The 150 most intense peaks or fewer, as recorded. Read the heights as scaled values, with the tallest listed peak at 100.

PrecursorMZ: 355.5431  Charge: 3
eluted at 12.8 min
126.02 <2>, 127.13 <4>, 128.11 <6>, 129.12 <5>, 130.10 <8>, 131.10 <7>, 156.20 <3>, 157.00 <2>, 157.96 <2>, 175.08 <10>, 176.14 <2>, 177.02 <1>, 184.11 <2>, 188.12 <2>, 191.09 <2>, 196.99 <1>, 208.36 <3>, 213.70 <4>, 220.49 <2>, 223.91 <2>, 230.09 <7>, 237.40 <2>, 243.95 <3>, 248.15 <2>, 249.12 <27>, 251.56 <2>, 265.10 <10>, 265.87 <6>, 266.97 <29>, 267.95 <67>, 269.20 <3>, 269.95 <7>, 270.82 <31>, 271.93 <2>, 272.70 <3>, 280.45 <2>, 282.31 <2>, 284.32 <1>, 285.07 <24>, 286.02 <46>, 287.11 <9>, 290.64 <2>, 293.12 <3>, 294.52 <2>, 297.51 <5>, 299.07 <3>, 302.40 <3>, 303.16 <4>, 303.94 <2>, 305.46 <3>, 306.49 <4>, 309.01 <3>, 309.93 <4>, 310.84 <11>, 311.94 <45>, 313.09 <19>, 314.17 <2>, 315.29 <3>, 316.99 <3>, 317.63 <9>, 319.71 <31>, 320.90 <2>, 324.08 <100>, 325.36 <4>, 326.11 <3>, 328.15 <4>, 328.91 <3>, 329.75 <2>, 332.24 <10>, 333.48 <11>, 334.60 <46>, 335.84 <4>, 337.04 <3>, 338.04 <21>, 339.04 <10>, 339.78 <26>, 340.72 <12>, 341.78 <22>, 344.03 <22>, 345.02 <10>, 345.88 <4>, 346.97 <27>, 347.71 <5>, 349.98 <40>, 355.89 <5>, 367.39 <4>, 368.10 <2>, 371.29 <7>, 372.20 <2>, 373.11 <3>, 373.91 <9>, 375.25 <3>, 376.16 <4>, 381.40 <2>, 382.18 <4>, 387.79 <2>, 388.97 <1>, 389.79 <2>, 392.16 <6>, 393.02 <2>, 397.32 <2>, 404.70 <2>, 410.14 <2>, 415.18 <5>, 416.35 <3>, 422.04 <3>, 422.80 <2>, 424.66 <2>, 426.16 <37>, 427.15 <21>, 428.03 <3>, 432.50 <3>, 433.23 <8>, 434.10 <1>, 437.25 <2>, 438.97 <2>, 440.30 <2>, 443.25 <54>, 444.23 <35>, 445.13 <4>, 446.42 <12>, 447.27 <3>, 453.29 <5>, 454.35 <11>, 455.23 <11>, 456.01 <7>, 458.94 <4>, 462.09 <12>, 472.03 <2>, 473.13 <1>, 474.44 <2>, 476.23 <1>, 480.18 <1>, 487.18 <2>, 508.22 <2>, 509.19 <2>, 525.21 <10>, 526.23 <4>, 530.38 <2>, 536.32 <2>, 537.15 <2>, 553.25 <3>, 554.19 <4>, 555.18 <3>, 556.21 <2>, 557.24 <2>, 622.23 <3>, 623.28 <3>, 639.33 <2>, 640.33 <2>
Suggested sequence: [+229.1629]-NVPVNHR (95%)
Formula: C43[13C]4H78N15[15N]O12
Precursor mass error: -1.4 ppm
Intensity explained: 14%
Bond coverage: 5 of 6
Protein match: Gamma-tubulin complex component 5 (Tubgcp5, Q8BKN5)
Position in protein: 499-505
Measured neutral mass: 1063.607 Da
Peak annotations: 175.08 -> y1, 311.94 -> y2 or y5(2+), 344.03 -> b1, 426.16 -> y3, 443.25 -> b2, 525.21 -> y4, 526.23 -> y4 isotope, 639.33 -> b4

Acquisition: The sample was sourced from Mus musculus. Digestion protease: trypsin. Setup: Orbitrap Fusion Lumos, CID. Low-resolution MS/MS; allow 0.5 m/z on fragment masses.